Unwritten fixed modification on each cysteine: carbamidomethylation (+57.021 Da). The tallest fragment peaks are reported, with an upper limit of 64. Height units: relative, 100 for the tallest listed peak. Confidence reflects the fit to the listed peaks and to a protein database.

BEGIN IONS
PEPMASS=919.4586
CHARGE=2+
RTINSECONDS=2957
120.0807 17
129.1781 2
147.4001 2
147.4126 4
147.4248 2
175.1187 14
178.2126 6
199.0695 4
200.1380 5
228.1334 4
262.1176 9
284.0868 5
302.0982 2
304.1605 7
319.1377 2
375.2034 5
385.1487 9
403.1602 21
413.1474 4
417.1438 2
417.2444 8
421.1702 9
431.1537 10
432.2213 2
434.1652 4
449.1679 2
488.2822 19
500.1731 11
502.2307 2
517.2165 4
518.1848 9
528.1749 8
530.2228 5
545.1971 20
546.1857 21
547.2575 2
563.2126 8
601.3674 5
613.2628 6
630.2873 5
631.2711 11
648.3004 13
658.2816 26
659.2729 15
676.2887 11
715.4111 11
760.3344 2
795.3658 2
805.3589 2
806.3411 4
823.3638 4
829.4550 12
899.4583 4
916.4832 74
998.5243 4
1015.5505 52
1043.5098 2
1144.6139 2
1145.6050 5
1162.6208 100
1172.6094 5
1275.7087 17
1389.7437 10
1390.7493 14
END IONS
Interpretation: EN(+0.98)GFNIFVSNNIALER 98%
Mods: deamidation on N2 | Calculated monoisotopic mass: 1836.9006 Da | Error: +1.1 ppm | Bond coverage: 13 of 15 | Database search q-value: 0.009 | Observed mass: 1836.903 Da | Order not shown by the fragments: E1-G3
Fragment annotation: 175.1187 = y1 | 304.1605 = y2 | 417.2444 = y3 | 488.2822 = y4 | 601.3674 = y5 | 715.4111 = y6 | 829.4550 = y7 | 916.4832 = y8 | 1015.5505 = y9 | 1162.6208 = y10 | 1275.7087 = y11 | 1389.7437 = y12 | 302.0982 = b3 | 449.1679 = b4 | 563.2126 = b5 | 676.2887 = b6 | 823.3638 = b7 | 899.4583 = y8-17 | 998.5243 = y9-17 | 1144.6139 = y10-18 | 1145.6050 = y10-17 | 284.0868 = b3-18 | 431.1537 = b4-18 | 545.1971 = b5-18 | 546.1857 = b5-17 | 658.2816 = b6-18 | 659.2729 = b6-17 | 805.3589 = b7-18 | 806.3411 = b7-17 | 421.1702 = a4 | 648.3004 = a6 | 795.3658 = a7 | 200.1380 = int. NI-28 | 228.1334 = int. NI | 262.1176 = int. FN | 319.1377 = int. GFN | 375.2034 = int. FNI | 432.2213 = int. GFNI | 434.1652 = int. N(+0.98)GFN | 120.0807 = F immonium | 1390.7493 = y12 13C

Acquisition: The sample: run type: standard; material: synthetic tryptic peptide pool. Data were collected with HCD fragmentation on Orbitrap Fusion ETD. Material: synthetic peptides.